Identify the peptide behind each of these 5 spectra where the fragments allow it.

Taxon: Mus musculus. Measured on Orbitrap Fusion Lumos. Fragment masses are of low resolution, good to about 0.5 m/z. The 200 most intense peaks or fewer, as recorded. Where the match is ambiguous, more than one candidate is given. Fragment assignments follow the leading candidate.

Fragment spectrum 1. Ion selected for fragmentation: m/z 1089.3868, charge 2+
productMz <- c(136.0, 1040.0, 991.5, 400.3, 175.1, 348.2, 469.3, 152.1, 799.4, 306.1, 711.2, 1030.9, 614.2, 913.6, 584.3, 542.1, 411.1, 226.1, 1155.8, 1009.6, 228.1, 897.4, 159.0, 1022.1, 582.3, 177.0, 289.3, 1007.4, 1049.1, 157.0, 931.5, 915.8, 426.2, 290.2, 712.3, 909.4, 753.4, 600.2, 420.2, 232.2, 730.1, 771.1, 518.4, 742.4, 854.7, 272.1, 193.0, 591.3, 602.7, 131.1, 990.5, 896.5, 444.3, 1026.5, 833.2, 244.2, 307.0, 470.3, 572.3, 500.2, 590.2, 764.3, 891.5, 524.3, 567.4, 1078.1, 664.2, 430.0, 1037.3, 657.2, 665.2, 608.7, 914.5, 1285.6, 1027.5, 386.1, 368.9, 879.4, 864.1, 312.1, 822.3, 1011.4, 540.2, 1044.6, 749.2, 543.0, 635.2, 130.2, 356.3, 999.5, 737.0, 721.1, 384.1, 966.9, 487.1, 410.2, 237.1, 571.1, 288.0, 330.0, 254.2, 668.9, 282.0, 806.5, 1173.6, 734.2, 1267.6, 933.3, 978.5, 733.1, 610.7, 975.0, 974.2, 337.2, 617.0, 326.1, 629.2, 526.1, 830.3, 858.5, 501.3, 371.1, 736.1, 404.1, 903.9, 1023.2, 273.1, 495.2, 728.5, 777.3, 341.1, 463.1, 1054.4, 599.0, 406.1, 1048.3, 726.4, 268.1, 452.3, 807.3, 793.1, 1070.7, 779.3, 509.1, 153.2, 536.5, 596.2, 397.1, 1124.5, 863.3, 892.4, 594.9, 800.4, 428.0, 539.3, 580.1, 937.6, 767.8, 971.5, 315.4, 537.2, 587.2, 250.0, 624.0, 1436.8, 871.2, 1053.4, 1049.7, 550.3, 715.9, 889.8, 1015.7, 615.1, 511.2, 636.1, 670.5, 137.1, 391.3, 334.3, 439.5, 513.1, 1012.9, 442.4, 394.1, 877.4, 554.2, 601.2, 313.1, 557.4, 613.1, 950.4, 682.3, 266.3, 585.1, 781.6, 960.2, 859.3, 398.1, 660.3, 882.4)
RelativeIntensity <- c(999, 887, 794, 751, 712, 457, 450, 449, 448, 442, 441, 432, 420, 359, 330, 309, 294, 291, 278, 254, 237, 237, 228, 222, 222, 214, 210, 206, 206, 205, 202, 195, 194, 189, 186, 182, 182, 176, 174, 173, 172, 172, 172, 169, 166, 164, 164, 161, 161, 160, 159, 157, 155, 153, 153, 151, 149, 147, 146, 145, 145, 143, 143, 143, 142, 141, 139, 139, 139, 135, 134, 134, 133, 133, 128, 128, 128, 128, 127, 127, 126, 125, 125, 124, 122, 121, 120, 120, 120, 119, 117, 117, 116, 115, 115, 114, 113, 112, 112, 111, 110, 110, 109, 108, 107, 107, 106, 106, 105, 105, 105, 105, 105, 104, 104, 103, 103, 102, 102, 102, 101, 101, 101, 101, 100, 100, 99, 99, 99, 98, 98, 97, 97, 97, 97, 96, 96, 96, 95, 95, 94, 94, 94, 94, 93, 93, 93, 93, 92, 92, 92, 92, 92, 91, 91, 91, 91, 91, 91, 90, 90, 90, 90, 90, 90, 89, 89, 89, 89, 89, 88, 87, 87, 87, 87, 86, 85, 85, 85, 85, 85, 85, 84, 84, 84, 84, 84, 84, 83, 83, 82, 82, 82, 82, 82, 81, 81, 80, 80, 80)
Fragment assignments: 131.1 = a2, 159.0 = b2, 175.1 = y1, 228.1 = b3-H3PO4, 326.1 = b3, 400.3 = y3, 469.3 = y4-H3PO4, 470.3 = y4-H3PO4 isotope, 567.4 = y4, 580.1 = a5, 584.3 = y5-H3PO4, 590.2 = b5-H2O, 682.3 = y5, 799.4 = y7-H3PO4, 800.4 = y7-H3PO4 isotope, 897.4 = y7, 913.6 = y8-H3PO4, 914.5 = y8-H3PO4 isotope, 1011.4 = y8, 1026.5 = y9-H3PO4, 1040.0 = p-H3PO4^2, 1054.4 = b9, 1124.5 = y9
Peptide: SAS[Phospho]S[Phospho]DTSEELNSQDS[Phospho]PKR
Confidence: outside chance, 30%
Could also be: SASS[Phospho]DTS[Phospho]EELNSQDS[Phospho]PKR - outside chance, 20%; SASS[Phospho]DT[Phospho]SEELNSQDS[Phospho]PKR - outside chance, 15%; SASSDT[Phospho]S[Phospho]EELNSQDS[Phospho]PKR - outside chance, 10%
The peaks do not settle the modification site.
Observed mass: 2176.759 Da

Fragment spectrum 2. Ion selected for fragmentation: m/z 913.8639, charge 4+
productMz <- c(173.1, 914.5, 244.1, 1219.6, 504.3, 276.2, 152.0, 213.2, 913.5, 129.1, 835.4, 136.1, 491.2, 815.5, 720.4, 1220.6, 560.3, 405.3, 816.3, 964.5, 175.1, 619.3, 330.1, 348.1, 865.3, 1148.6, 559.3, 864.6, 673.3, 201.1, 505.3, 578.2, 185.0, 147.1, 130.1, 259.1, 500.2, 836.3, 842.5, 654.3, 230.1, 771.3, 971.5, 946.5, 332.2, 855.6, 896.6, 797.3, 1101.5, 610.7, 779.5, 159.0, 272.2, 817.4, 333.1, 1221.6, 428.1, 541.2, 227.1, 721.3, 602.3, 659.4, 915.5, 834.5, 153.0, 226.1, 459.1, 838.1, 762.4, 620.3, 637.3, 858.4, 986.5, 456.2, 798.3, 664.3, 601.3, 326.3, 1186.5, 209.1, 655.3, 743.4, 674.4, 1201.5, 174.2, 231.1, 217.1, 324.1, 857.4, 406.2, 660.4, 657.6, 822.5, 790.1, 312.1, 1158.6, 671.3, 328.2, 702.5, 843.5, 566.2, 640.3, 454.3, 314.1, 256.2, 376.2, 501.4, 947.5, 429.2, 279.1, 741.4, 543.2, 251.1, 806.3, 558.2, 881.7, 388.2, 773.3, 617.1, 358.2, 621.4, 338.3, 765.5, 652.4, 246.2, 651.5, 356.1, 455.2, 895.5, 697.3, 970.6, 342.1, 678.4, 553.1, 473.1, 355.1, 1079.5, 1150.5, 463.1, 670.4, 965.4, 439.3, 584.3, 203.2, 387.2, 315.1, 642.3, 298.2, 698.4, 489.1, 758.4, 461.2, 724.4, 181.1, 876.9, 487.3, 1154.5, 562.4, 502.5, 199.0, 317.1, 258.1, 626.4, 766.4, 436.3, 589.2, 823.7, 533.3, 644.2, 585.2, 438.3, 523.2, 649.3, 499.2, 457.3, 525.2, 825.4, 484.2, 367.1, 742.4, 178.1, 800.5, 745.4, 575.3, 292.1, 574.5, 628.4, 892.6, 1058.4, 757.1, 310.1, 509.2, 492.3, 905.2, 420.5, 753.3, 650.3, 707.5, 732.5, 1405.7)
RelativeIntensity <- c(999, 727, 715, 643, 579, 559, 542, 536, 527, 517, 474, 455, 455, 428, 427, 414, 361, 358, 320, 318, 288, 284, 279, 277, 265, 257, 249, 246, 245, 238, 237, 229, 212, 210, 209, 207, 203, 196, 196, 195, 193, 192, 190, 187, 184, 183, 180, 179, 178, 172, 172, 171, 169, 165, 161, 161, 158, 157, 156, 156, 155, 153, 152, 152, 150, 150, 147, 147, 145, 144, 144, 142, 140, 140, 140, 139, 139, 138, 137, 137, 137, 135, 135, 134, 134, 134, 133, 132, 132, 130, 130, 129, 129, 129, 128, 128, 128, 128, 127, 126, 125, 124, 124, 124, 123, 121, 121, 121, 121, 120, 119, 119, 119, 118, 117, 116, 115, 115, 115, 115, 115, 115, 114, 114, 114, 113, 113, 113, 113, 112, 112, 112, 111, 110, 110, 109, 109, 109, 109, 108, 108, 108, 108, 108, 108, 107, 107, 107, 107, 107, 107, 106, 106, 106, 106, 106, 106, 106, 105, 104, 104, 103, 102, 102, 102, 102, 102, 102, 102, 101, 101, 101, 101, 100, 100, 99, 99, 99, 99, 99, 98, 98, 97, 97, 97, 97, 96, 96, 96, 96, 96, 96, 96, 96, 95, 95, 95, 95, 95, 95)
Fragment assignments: none made
Peptide: no confident match
Observed mass: 3651.426 Da

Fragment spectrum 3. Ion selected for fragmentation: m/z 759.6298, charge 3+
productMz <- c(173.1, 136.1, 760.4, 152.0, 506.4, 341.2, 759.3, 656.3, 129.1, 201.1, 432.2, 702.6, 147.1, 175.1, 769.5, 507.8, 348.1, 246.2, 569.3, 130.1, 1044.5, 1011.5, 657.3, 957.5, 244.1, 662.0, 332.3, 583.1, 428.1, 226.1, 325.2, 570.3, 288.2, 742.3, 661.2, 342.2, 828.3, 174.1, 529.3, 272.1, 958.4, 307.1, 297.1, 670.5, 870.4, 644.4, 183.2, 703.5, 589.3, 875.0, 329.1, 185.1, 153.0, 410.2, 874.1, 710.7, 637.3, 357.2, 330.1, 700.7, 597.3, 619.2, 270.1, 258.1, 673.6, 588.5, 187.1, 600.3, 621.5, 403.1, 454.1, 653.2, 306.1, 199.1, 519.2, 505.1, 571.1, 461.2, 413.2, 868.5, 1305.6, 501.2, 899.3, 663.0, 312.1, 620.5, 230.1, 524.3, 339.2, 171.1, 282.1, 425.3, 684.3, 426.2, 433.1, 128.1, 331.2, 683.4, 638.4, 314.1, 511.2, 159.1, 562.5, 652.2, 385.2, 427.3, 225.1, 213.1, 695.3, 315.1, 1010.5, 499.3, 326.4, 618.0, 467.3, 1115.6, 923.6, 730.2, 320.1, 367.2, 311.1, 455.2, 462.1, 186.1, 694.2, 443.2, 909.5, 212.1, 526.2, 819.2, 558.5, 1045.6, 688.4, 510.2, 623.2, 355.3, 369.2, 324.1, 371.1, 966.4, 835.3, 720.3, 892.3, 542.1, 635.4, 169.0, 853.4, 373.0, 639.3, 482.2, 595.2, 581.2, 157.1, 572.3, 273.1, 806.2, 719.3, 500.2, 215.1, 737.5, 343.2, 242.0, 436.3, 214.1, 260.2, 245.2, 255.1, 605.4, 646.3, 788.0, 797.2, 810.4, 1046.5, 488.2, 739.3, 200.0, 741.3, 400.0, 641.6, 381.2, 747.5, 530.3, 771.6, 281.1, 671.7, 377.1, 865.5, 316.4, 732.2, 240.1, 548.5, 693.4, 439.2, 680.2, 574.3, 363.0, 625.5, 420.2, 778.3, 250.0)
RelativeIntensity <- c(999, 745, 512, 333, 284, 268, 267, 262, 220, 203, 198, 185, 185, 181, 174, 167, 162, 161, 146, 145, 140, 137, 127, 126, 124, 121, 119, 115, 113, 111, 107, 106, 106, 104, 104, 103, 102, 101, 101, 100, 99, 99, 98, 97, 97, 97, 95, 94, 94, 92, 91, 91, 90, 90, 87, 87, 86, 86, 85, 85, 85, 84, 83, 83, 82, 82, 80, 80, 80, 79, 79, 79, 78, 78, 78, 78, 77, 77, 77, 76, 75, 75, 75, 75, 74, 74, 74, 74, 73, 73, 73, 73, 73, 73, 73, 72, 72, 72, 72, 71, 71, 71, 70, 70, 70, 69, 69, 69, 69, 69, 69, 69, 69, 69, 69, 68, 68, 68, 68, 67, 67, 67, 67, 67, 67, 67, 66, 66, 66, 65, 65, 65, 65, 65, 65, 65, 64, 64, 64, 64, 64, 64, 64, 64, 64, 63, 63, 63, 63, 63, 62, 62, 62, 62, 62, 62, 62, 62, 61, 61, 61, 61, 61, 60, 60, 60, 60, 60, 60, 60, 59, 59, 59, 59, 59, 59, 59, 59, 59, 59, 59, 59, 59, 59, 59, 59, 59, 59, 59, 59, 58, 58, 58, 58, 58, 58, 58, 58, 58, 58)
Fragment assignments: 129.1 = y1-H2O, 147.1 = y1, 173.1 = a2, 201.1 = b2, 246.2 = y2, 329.1 = b3, 357.2 = y3-H2O, 432.2 = y4, 433.1 = y4 isotope, 569.3 = y5, 656.3 = y6, 657.3 = y6 isotope, 769.5 = y7, 828.3 = b8, 870.4 = y8, 957.5 = y9
Peptide: SIQGSSTS[Phospho]SS[Phospho]AS[Phospho]STLSHGEVK
Confidence: outside chance, 20%
Could also be: SIQGSSTS[Phospho]S[Phospho]SAS[Phospho]STLSHGEVK - outside chance, 15%; SIQGSSTSSS[Phospho]AS[Phospho]S[Phospho]TLSHGEVK - outside chance, 10%; SIQGSSTS[Phospho]SSAS[Phospho]S[Phospho]TLSHGEVK - outside chance, 5%
The peaks do not settle the modification site.
Observed mass: 2275.868 Da

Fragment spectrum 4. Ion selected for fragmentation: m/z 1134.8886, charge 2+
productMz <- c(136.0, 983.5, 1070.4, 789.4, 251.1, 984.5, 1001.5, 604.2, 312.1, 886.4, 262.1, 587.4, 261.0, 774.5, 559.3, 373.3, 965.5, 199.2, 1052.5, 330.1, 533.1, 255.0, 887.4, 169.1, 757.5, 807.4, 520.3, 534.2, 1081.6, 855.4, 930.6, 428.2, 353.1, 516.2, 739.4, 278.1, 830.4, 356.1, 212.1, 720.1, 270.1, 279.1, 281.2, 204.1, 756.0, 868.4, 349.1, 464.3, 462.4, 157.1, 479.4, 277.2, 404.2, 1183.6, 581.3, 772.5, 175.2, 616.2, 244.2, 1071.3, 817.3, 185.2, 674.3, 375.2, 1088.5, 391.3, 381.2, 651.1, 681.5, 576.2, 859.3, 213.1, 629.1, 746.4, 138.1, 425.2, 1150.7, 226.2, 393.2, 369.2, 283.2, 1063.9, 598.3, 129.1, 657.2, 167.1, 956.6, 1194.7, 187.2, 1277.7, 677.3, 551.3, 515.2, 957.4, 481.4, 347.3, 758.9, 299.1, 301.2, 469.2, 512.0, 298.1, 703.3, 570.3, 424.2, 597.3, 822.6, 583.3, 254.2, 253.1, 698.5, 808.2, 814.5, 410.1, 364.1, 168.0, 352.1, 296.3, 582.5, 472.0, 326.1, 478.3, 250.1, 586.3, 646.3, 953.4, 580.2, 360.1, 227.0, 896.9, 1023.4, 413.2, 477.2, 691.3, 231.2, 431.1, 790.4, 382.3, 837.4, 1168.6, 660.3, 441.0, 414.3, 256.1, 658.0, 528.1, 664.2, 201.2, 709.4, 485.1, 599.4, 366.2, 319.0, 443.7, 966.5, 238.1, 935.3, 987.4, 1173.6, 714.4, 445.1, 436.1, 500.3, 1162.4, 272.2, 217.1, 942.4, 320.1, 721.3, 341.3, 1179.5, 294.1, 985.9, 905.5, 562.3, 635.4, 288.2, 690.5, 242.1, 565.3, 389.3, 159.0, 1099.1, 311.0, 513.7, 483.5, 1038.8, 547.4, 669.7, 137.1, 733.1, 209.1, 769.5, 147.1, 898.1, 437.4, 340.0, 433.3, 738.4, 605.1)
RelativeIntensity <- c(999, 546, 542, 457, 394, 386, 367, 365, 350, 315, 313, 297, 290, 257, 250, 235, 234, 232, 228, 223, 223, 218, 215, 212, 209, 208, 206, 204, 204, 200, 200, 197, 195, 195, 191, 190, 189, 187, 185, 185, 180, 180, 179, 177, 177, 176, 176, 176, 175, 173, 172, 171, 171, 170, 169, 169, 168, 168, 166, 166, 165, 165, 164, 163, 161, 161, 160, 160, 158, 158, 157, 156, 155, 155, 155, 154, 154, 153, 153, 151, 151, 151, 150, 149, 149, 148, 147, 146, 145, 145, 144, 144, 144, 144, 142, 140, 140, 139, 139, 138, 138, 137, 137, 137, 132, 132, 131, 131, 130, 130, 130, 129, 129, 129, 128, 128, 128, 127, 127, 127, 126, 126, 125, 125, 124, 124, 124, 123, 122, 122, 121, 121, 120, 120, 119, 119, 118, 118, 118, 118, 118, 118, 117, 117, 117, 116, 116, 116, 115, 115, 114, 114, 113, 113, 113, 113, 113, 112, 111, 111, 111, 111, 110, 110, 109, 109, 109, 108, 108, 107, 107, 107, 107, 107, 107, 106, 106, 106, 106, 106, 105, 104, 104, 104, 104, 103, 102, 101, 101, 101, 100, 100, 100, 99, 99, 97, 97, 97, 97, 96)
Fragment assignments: 136.0 = imm Y, 147.1 = y1, 251.1 = a2, 261.0 = b2-H2O, 262.1 = y2, 375.2 = b3-H2O, 391.3 = y3, 393.2 = b3, 464.3 = b4, 520.3 = y4, 533.1 = b5-H2O, 551.3 = b5, 604.2 = b6-H2O, 651.1 = y5, 691.3 = b7-H2O, 905.5 = b9-H3PO4 or y7, 1001.5 = y9-H3PO4
Peptide: DYNASAST[Phospho]IS[Phospho]PPSS[Phospho]MEEDK
Confidence: outside chance, 25%
Could also be: DYNASAS[Phospho]T[Phospho]ISPPSS[Phospho]MEEDK - outside chance, 15%; DYNASAS[Phospho]TIS[Phospho]PPSS[Phospho]MEEDK - outside chance, 10%; DYNASASTIS[Phospho]PPS[Phospho]S[Phospho]MEEDK - outside chance, 10%
The peaks do not settle the modification site.
Observed mass: 2267.763 Da

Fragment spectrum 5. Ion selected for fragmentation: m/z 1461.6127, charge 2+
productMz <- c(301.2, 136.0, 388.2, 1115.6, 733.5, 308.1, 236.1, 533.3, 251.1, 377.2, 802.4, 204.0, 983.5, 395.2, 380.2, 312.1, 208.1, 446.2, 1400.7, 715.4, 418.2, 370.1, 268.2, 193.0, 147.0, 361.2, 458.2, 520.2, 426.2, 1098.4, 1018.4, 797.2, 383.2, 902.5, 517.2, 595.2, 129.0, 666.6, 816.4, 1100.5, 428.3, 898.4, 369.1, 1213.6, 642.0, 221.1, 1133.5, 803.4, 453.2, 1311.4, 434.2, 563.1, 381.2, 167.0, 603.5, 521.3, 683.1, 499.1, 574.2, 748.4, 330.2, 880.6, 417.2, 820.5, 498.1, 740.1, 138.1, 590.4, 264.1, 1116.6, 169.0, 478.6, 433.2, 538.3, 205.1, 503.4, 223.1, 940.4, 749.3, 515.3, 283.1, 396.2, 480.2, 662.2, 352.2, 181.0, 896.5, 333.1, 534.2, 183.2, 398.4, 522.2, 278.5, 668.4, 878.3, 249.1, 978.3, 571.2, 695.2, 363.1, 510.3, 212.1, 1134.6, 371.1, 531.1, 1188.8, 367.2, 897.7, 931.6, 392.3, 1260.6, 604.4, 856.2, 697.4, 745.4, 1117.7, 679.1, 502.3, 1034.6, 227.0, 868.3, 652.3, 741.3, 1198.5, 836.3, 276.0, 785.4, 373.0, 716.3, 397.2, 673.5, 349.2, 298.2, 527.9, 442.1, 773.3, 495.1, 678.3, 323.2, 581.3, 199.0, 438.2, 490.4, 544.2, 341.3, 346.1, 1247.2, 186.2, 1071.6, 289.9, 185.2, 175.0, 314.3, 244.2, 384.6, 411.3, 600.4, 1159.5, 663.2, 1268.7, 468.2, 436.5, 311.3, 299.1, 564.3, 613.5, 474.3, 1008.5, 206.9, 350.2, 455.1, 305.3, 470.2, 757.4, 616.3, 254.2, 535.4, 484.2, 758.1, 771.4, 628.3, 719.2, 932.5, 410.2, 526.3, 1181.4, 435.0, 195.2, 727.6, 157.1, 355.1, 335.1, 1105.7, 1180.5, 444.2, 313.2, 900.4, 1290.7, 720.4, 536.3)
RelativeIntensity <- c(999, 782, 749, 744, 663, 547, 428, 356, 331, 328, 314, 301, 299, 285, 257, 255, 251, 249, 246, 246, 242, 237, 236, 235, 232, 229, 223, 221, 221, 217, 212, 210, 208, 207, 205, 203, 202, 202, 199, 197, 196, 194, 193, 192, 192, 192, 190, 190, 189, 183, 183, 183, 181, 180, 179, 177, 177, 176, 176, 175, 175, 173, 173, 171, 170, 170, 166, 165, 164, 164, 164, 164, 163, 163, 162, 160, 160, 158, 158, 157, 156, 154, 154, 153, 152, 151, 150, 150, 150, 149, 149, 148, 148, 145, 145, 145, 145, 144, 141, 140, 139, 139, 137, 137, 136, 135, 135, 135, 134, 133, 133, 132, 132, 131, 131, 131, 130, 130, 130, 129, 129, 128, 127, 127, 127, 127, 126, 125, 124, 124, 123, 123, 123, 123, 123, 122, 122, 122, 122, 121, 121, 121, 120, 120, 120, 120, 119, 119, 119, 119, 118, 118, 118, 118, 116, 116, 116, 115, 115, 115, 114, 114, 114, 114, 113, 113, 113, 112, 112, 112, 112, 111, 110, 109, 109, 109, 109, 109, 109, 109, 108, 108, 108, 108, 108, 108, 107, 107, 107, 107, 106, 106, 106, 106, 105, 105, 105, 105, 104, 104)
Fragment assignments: 129.0 = y1-H2O, 136.0 = imm Y, 147.0 = y1, 193.0 = a2, 204.0 = y2, 221.1 = b2, 283.1 = y3-H2O, 301.2 = y3, 308.1 = b3, 388.2 = y4, 453.2 = b4-H2O, 715.4 = y7-H2O, 719.2 = b6, 733.5 = y7, 802.4 = y8-H3PO4, 803.4 = y8-H3PO4 isotope, 900.4 = y8, 1115.6 = y11-H3PO4, 1116.6 = y11-H3PO4 isotope
Peptide: GYSYFTGSSPPLS[Phospho]PSTPSES[Phospho]PTFSPGK
Confidence: outside chance, 25%
Could also be: GYSYFTGSSPPLS[Phospho]PSTPS[Phospho]ESPTFSPGK - outside chance, 15%; GYSYFTGSS[Phospho]PPLSPSTPSES[Phospho]PTFSPGK - outside chance, 10%; GYSYFTGSSPPLS[Phospho]PST[Phospho]PSESPTFSPGK - outside chance, 5%
The peaks do not settle the modification site.
Observed mass: 2921.211 Da